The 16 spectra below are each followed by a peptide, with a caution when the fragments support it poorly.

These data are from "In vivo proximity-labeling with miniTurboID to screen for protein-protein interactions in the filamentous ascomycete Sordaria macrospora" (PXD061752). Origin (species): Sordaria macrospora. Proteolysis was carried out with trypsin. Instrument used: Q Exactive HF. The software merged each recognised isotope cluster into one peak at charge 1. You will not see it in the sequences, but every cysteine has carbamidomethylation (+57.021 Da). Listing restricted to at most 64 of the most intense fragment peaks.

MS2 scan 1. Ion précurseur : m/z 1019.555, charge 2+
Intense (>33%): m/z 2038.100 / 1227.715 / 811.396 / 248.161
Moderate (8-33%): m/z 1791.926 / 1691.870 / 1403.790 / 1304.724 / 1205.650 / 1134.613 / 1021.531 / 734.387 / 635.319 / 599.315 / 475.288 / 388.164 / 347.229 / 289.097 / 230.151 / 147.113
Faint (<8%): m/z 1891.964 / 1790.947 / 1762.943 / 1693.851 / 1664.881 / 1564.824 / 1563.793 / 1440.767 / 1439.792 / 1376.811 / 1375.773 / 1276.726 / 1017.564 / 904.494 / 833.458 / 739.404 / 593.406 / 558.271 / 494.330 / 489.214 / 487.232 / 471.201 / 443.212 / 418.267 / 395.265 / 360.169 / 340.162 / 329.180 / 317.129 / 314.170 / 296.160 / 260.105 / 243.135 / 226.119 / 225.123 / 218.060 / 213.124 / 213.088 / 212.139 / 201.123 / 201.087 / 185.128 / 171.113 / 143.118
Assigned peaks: y1 +K (147.113); y2 +T (248.161); y3 +V (347.229); y4 +A (418.267); y5 +G (475.288); y6 +C (635.319); y7 +V (734.387); y8 +V (833.458); y9 +A (904.494); y12 +PIL (1227.715); y14 +PD (1439.792); b2 +[Formyl]-LT (243.135); b3 +A (314.170); b4 +E (443.212); b5 +R (599.315); b7 +PD (811.396); b9 +PI (1021.531); b10 +L (1134.613); b11 +A (1205.650); b12 +V (1304.724); b13 +V (1403.790); b16 +CGA (1691.870); b17 +V (1790.947); y2-H2O (230.151); b2-H2O (225.123); b3-H2O (296.160); a12 (1276.726); a17 (1762.943); p (2038.100); internal AV-CO (143.118); internal AV (171.113); internal LA (185.128); internal AE (201.087); internal VT (201.123); internal PD (213.088); internal CG (218.060); internal VC (260.105); internal CGA (289.097); internal VCG (317.129); internal GAVT (329.180); internal VCGA (388.164); internal PILA (395.265); internal PILAV (494.330); internal PILAVV (593.406)
Assignment: [Formyl]-LTAERPDPILAVVCGAVTK 85%

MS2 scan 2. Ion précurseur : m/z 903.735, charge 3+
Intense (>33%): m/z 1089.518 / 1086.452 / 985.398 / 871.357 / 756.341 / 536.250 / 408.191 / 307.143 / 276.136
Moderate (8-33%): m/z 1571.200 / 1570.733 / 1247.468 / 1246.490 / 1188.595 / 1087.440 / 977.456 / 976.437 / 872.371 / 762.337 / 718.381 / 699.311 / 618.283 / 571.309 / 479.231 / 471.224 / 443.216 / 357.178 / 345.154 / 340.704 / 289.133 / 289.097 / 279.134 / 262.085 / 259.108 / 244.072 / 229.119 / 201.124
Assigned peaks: y2 +CK (307.143); y3 +T (408.191); y4 +A (479.231); y5 +G (536.250); y6 +Y (699.311); y7 +G (756.341); y8 +N[Deamidated] (871.357); y9 +N (985.398); y10 +T (1086.452); y11 +C (1246.490); b2 +ID (229.119); b3 +Q (357.178); b4 +N (471.224); b5 +F (618.283); b8 +KDD (976.437); b9 +L (1089.518); b10 +V (1188.595); y2-H2O (289.133); a2 (201.124); internal CT (262.085); internal FQ (276.136); internal QC (289.097); internal DDLV (443.216)
Assignment: IDQNFKDDLVFQCTNN[Deamidated]GYGATCK 98%

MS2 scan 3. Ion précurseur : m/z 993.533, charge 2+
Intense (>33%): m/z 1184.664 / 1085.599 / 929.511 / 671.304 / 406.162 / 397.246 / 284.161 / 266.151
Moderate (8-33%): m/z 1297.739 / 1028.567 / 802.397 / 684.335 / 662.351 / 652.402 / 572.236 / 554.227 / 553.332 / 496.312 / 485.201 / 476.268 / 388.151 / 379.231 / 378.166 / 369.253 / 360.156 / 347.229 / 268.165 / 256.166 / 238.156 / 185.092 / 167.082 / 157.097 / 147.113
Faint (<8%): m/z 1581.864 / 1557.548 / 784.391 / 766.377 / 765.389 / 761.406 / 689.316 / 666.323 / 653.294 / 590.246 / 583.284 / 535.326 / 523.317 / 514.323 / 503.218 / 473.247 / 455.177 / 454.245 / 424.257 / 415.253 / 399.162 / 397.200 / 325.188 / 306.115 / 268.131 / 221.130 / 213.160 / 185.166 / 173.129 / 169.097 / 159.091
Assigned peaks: y1 +K (147.113); y3 +TV (347.229); y4 +E (476.268); y5 +W (662.351); y8 +PAV (929.511); y9 +V (1028.567); y10 +G (1085.599); y11 +V (1184.664); y12 +L (1297.739); b3 +[Formyl]-EFT (406.162); b4 +P (503.218); b5 +S (590.246); b6 +V (689.316); b7 +L (802.397); b3-H2O (388.151); b4-H2O (485.201); b5-H2O (572.236); b6-H2O (671.304); b7-H2O (784.391); a3 (378.166); internal VG (157.097); internal PS-H2O (167.082); internal PA (169.097); internal PS (185.092); internal VL-CO (185.166); internal VL (213.160); internal VGV (256.166); internal PSV-H2O (266.151); internal VPA (268.165); internal PSV (284.161); internal GVPA (325.188); internal VLVG (369.253); internal PSVL (397.246); internal PAVW (454.245); internal PSVLV (496.312); internal PSVLVG (553.332); internal PAVWE (583.284); internal PAVWET (684.335); imm. W (159.091)
Assignment: [Formyl]-EFTPSVLVGVPAVWETVK 85%

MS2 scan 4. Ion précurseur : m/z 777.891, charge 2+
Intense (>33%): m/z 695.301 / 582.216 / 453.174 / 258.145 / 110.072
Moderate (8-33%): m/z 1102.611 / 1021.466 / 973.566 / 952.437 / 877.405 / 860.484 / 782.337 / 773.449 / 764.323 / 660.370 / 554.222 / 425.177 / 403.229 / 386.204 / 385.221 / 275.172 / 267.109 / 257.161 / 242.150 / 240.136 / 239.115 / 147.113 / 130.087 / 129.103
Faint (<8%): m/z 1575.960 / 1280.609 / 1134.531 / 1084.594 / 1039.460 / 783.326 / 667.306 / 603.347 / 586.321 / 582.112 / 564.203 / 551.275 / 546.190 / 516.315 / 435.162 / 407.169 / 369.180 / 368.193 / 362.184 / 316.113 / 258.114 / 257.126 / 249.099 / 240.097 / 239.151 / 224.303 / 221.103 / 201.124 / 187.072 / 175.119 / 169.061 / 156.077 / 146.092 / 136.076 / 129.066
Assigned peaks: y1 +K (147.113); y2 +Q (275.172); y3 +Q (403.229); y4 +L (516.315); y5 +S (603.347); y6 +G (660.370); y7 +L (773.449); y8 +S (860.484); y9 +L (973.566); y10 +E (1102.611); b2 +[Formyl]-SA (187.072); b3 +E (316.113); b4 +H (453.174); b5 +E (582.216); b6 +L (695.301); b7 +S (782.337); b9 +LG (952.437); b10 +S (1039.460); b12 +LQ (1280.609); y1-H2O (129.103); y1-NH3 (130.087); y2-H2O (257.161); y2-NH3 (258.145); y3-H2O (385.221); y3-NH3 (386.204); y5-NH3 (586.321); y10-H2O (1084.594); b2-H2O (169.061); b4-H2O (435.162); b5-H2O (564.203); b7-H2O (764.323); b8-H2O (877.405); b10-H2O (1021.466); b11-H2O (1134.531); a4 (425.177); a5 (554.222); a6 (667.306); internal LS (201.124); internal EH-CO (239.115); internal LQ (242.150); internal EH-H2O (249.099); internal QQ (257.126); internal EH (267.109); imm. H (110.072)
Assignment: [Formyl]-SAEHELSLGSLQQK 90%

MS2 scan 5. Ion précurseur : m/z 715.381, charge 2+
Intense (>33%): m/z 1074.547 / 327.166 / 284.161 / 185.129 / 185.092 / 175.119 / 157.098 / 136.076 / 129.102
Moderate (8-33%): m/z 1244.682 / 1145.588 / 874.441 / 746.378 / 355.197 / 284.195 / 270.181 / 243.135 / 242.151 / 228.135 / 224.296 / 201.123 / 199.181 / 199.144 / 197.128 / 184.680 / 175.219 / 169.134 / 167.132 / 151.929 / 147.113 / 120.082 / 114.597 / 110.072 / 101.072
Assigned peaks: y1 +R (175.119); y6 (746.378); y7 +Q (874.441); y9 +SI (1074.547); y10 +A (1145.588); b2 +SP (185.092); b3 +V (284.161); b4 +A (355.197); a2 (157.098); internal PV-CO (169.134); internal PV (197.128); internal SI (201.123); internal QV (228.135); internal IQ (242.151); imm. Q (101.072)
Assignment: SPVASIQQVTQDR at M+1 90%

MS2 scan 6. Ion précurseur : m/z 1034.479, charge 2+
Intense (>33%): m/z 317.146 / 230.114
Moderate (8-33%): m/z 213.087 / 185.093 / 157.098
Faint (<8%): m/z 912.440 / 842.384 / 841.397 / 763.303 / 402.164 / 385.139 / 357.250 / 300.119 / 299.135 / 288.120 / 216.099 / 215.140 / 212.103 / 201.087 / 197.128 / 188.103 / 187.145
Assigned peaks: y2 +PN (230.114); y3 +S (317.146); b2 +NT (216.099); b4 +GE (402.164); y2-H2O (212.103); y2-NH3 (213.087); y3-H2O (299.135); y3-NH3 (300.119); b4-NH3 (385.139); b8-NH3 (841.397); b9-NH3 (912.440); a2 (188.103); internal SP-CO (157.098); internal SP (185.093); internal IT-CO (187.145); internal IT-H2O (197.128); internal IT (215.140); internal TGE (288.120)
Assignment: NTGEITELAGCDYLTISPN 60%

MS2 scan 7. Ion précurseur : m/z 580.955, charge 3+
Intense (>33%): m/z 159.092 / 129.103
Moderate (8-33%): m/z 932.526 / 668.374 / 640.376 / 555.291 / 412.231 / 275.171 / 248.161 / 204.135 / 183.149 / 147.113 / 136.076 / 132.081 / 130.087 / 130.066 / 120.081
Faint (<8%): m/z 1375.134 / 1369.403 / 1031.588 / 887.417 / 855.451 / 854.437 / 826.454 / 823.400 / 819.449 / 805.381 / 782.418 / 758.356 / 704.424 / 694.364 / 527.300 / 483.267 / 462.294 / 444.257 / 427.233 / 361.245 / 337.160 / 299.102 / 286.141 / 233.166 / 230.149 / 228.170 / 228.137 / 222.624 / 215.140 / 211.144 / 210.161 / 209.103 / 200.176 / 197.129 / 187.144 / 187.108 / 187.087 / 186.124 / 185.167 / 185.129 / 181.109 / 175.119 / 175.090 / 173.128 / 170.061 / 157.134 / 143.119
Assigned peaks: y1 +K (147.113); y2 +G (204.135); y3 +A (275.171); y4 +H (412.231); y5 +A (483.267); y7 +M[Oxidation]Q (758.356); y8 +E (887.417); b3 +[Formyl]-LRE (427.233); b4 +Q (555.291); b5 +I (668.374); y1-H2O (129.103); y1-NH3 (130.087); y2-H2O (186.124); y2-NH3 (187.108); y7-CH4SO (694.364); a5 (640.376); internal QAH (337.160); imm. W (159.092)
Assignment: [Formyl]-LREQIWEM[Oxidation]QAHAGK 85%

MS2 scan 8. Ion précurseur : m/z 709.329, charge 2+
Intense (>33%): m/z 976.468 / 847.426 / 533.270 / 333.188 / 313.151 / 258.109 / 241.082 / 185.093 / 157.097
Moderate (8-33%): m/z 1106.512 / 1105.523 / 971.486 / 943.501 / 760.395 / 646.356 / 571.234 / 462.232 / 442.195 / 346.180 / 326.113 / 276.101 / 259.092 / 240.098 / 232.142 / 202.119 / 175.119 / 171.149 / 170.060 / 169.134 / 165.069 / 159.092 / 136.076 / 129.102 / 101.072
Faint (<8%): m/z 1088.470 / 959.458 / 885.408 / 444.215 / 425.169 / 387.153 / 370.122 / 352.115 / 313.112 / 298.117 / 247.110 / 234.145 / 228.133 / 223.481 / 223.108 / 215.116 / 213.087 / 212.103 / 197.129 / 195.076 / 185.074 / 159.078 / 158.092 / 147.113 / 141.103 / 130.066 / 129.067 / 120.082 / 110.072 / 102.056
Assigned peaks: y1 +R (175.119); y2 +G (232.142); y3 +T (333.188); y4 +E (462.232); y5 +A (533.270); y6 +L (646.356); y7 +N (760.395); y8 +S (847.426); y9 +E (976.468); y10 +E (1105.523); b2 +[Formyl]-GV (185.093); b3 +Q (313.151); b4 +E (442.195); b5 +E (571.234); b8 +SNL (885.408); y1-NH3 (158.092); y2-NH3 (215.116); y4-H2O (444.215); y9-NH3 (959.458); b4-NH3 (425.169); a2 (157.097); internal TG (159.078); internal VQ (228.133); internal QE-H2O (240.098); internal EE-H2O (241.082); internal QE (258.109); internal EE (259.092); internal QEE (387.153); imm. Q (101.072); imm. E (102.056)
Assignment: [Formyl]-GVQEESNLAETGR 85%

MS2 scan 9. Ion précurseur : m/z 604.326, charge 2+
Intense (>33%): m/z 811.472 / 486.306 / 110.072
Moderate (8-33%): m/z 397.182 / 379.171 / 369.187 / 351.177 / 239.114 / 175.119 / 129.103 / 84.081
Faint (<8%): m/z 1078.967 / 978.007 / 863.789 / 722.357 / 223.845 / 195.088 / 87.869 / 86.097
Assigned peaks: y1 +R (175.119); y4 +PIT (486.306); y7 +PID (811.472); b4 (397.182); b7 +PID (722.357); b4-H2O (379.171); a4 (369.187); internal TH (239.114); imm. L/I (86.097); imm. H (110.072)
Assignment: SATHPIDPITR 70%

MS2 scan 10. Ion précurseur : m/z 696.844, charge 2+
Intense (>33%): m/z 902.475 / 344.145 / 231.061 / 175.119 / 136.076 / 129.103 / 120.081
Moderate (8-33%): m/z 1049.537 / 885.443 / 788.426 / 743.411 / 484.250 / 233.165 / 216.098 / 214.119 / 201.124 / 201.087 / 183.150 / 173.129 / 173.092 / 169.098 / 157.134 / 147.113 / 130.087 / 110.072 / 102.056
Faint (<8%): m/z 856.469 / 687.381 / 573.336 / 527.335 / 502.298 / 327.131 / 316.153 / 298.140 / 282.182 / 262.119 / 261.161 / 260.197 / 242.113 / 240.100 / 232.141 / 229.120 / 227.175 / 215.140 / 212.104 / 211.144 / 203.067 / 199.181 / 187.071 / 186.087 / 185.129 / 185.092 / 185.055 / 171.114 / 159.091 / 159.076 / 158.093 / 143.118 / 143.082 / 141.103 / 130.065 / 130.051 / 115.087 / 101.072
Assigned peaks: y1 +R (175.119); y4 +S[Formyl]IV (502.298); y5 +A (573.336); y6 +N (687.381); y7 +T (788.426); y8 +N (902.475); y9 +F (1049.537); b2 +DD (231.061); b3 +L (344.145); y1-NH3 (158.093); y8-NH3 (885.443); a2 (203.067); a3 (316.153); internal AS[Formyl]-CO (159.076); internal NA (186.087); internal AS[Formyl] (187.071); internal DL-CO (201.124); internal NT (216.098); internal DL (229.120); internal LF-CO (233.165); internal LF (261.161); internal FN (262.119); imm. F (120.081)
Assignment: DDLFNTNAS[Formyl]IVR 85%

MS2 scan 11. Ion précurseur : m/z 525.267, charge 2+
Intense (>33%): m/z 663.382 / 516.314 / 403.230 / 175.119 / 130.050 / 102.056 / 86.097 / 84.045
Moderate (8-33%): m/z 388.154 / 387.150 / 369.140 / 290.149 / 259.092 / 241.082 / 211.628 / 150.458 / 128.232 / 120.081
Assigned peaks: y1 +R (175.119); y2 +D (290.149); y3 +I (403.230); y4 +L (516.314); y5 +F (663.382); b1 +[Formyl]-T (130.050); b2 +E (259.092); b3 +Q (387.150); b2-H2O (241.082); b3-H2O (369.140); a1 (102.056); imm. E-H2O (84.045); imm. L/I (86.097); imm. F (120.081)
Assignment: [Formyl]-TEQFLIDR 90%

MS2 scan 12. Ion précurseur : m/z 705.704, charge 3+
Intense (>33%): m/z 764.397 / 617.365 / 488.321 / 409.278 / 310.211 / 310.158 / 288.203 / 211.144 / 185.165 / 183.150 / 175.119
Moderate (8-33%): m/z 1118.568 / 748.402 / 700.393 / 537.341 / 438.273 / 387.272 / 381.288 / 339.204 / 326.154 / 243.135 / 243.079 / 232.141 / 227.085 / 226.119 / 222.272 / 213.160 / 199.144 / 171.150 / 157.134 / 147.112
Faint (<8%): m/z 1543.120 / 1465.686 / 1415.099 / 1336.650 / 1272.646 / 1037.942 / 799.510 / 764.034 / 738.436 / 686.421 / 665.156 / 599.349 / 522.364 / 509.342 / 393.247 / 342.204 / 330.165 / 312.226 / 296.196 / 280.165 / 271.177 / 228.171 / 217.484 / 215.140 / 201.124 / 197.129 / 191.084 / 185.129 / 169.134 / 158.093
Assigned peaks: y1 +R (175.119); y2 +I (288.203); y3 +V (387.272); y4 +T (488.321); y5 +E (617.365); y6 +M[Oxidation] (764.397); y7 +K[Biotin] (1118.568); y9 +SM (1336.650); y10 +E (1465.686); b3 +GAP (226.119); b4 +L (339.204); b5 +V (438.273); b6 +V (537.341); y1-NH3 (158.093); y2-NH3 (271.177); y5-H2O (599.349); y9-CH4SO (1272.646); a6 (509.342); internal PLV (310.211); internal LVV (312.226); internal IES (330.165); internal VIE (342.204); internal PLVV (409.278); internal PLVVI (522.364)
Assignment: GAPLVVIESMK[Biotin]M[Oxidation]ETVIR 85% or GAPLVVIESM[Oxidation]K[Biotin]METVIR 5%
Same sequence; the site is what is uncertain.

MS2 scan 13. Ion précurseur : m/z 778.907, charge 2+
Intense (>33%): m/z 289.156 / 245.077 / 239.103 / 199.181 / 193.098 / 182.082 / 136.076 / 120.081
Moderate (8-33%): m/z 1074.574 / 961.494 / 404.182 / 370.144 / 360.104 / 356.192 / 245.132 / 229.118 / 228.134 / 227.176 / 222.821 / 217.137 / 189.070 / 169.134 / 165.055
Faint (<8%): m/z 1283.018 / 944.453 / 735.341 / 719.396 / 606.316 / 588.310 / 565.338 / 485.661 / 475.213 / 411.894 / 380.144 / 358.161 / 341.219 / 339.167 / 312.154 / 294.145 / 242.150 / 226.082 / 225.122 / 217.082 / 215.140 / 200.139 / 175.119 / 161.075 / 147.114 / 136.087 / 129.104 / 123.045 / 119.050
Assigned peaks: y1 +Y (182.082); y2 +G (239.103); y3 +M (370.144); b2 +LL (227.176); b5 +YDT (606.316); b6 +L (719.396); b8 +QN (961.494); b9 +I (1074.574); b5-H2O (588.310); a2 (199.181); internal MG-CO (161.075); internal MG (189.070); internal NI-CO (200.139); internal TL (215.140); internal DT (217.082); internal LM-CO (217.137); internal NI (228.134); internal LQ (242.150); internal LM (245.132); internal NIL (341.219); internal LQN (356.192); internal YDT (380.144); imm. Y (136.076)
Assignment: LLYDTLQNILMGY 99%

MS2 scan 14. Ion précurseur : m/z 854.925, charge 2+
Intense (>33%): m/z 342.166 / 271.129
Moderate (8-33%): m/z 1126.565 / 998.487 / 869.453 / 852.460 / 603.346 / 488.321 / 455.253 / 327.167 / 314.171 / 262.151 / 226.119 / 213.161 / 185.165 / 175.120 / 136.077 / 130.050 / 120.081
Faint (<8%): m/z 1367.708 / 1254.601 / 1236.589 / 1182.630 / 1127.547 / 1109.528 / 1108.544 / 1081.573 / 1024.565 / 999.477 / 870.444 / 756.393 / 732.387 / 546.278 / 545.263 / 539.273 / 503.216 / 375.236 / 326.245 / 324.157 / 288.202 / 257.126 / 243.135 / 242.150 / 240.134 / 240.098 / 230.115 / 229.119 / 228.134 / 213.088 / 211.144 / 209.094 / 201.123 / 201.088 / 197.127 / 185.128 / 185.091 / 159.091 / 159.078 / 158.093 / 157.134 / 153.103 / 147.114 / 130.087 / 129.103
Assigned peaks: y1 +R (175.120); y2 +S (262.151); y3 +L (375.236); y4 +L (488.321); y5 +D (603.346); y6 +E (732.387); y7 +H (869.453); y8 +E (998.487); y9 +Q (1126.565); y10 +Q (1254.601); y11 +L (1367.708); b2 +[Formyl]-LE (271.129); b3 +A (342.166); b4 +L (455.253); y1-NH3 (158.093); y9-H2O (1108.544); y9-NH3 (1109.528); y10-H2O (1236.589); b3-H2O (324.157); a2 (243.135); a3 (314.171); internal AL-CO (157.134); internal AL (185.128); internal EA (201.088); internal LS (201.123); internal DL (229.119); internal LQ (242.150); internal QQ (257.126)
Assignment: [Formyl]-LEALQQEHEDLLSR 90%

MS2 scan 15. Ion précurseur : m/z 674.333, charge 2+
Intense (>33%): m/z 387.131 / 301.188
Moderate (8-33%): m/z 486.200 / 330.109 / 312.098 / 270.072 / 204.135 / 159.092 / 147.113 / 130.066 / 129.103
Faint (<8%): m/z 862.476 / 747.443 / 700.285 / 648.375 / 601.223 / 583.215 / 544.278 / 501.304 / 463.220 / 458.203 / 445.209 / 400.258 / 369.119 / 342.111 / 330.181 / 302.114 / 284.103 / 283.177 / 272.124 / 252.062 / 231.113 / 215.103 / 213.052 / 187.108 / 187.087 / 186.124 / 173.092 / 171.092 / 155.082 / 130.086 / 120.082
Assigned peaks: y1 +K (147.113); y2 +G (204.135); y3 +P (301.188); y4 +V (400.258); y5 +T (501.304); y6 +F (648.375); y7 +V (747.443); y8 +D (862.476); b2 +[Formyl]-DW (330.109); b3 +G (387.131); b4 +V (486.200); b5 +D (601.223); y1-H2O (129.103); y1-NH3 (130.086); y2-H2O (186.124); y2-NH3 (187.108); y3-H2O (283.177); b2-H2O (312.098); b3-H2O (369.119); b5-H2O (583.215); a2 (302.114); a4 (458.203); internal PG (155.082); internal VD (215.103); internal GVD (272.124); internal DVFT (463.220); imm. F (120.082); imm. W (159.092)
Assignment: [Formyl]-DWGVDVFTVPGK 90%

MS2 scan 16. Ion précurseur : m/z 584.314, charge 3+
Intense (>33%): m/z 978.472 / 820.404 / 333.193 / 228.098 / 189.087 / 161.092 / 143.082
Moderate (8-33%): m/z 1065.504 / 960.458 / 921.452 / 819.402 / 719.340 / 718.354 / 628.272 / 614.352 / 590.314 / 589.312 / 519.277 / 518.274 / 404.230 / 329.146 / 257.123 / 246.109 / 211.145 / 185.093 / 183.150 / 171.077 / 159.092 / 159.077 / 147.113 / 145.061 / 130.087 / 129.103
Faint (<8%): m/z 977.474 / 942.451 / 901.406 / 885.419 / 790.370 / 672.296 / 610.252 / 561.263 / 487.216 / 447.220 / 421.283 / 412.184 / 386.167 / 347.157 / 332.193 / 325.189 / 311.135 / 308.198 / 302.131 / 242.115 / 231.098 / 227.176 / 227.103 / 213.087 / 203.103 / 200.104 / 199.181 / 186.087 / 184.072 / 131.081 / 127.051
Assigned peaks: y1 +K (147.113); y3 +GQ (332.193); y4 +N[Deamidated] (447.220); y5 +N (561.263); y7 +TQ (790.370); b2 +LP (211.145); b3 +P (308.198); b4 +I (421.283); y1-H2O (129.103); y1-NH3 (130.087); y6-NH3 (672.296); y8-H2O (901.406); a2 (183.150)
Assignment: LPPILNALETQNN[Deamidated]GQK 90%